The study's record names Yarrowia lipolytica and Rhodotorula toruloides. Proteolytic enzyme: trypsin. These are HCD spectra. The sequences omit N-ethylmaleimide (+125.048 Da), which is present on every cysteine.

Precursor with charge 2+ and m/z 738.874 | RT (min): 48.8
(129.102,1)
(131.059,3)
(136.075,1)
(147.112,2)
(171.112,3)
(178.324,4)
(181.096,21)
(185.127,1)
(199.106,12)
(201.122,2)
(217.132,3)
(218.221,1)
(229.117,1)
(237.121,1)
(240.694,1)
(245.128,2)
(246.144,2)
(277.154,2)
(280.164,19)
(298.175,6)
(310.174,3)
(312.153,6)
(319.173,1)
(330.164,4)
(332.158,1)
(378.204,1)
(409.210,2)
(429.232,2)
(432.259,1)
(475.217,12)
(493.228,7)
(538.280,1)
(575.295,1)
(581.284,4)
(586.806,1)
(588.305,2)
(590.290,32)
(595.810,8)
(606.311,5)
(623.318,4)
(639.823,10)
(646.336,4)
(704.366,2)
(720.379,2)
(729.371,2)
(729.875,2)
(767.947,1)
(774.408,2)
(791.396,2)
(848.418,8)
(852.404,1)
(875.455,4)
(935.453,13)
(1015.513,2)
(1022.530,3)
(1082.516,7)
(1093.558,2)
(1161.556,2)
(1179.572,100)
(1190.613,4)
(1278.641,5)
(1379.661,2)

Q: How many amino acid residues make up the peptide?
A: 15 residues in total.

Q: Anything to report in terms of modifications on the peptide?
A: Modifications to report: none.

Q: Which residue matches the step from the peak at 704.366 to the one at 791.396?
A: Delta = 87.030; match: serine (S) (residue mass 87.032).

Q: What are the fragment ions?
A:
- 1179.572: y12
- 590.290: y12++
- 181.096: b2-H2O
- 280.164: b3-H2O
- 935.453: y10
- 199.106: b2
- 639.823: y13++
- 848.418: y9
- 1082.516: y11
- 298.175: b3
- 1278.641: y13
- 581.284: y12-H2O++
- 171.112: a2
- 217.132: PF-CO internal
- 729.875: precursor-H2O++
- 245.128: PF internal
- 704.366: y7
- 791.396: y8
- 201.122: TV internal
- 1161.556: y12-H2O
- 432.259: y4
- 319.173: y3
- 332.158: PFS internal

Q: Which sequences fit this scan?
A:
#1 PTVPFSGSGNTLSGR - very high, 99%